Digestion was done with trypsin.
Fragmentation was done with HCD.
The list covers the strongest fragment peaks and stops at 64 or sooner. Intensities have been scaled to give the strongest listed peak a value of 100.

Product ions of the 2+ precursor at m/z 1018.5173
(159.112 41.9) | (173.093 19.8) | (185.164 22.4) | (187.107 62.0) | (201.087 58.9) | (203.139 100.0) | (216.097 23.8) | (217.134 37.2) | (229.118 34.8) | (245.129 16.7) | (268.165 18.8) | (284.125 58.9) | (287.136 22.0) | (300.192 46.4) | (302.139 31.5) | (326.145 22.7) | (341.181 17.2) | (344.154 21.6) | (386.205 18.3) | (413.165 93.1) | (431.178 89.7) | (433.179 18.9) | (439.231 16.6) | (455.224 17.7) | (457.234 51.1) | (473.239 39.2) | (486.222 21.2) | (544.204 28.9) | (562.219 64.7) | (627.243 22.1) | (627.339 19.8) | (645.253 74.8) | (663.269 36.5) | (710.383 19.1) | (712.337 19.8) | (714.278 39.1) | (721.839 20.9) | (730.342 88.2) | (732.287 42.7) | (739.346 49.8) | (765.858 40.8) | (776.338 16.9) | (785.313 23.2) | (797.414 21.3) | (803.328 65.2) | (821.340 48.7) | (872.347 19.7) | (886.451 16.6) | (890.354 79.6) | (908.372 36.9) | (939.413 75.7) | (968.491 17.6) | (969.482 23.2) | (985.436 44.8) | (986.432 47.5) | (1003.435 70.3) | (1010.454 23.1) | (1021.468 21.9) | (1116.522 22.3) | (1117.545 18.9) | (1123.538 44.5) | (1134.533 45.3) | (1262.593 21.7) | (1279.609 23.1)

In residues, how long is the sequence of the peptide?
The peptide has 20 residues.

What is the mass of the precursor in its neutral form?
The value is 2035.020 Da, the product of (m/z − 1.00728) and 2.

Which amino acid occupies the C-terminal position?
Residue: alanine (A).

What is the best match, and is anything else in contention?
ETAEMTSASILQNTAVSVLA - very strong

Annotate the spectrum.
203.139 y2, 302.139 b3, 431.178 b4, 562.219 b5, 663.269 b6, 821.340 b8, 908.372 b9, 1021.468 b10, 1134.533 b11, 1262.593 b12, 284.125 b3-18, 413.165 b4-18, 544.204 b5-18, 645.253 b6-18, 732.287 b7-18, 803.328 b8-18, 890.354 b9-18, 1003.435 b10-18, 1116.522 b11-18, 159.112 internal VS-28, 173.093 internal TA, 187.107 internal VS, 201.087 internal AE, 216.097 internal NT, 287.136 internal NTA, 300.192 internal SVL, 386.205 internal NTAV, 433.179 internal TAEM

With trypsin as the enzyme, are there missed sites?
There are none.

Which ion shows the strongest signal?
The identity of the m/z 203.139 peak is y2: the last 2 residues (LA), charge 1+.

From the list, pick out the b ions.
b3, b4, b5, b6, b8, b9, b10, b11 and b12.

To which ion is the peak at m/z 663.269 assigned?
You are looking at b6 at m/z 663.269, which corresponds to the first 6 residues (ETAEMT), charge 1+.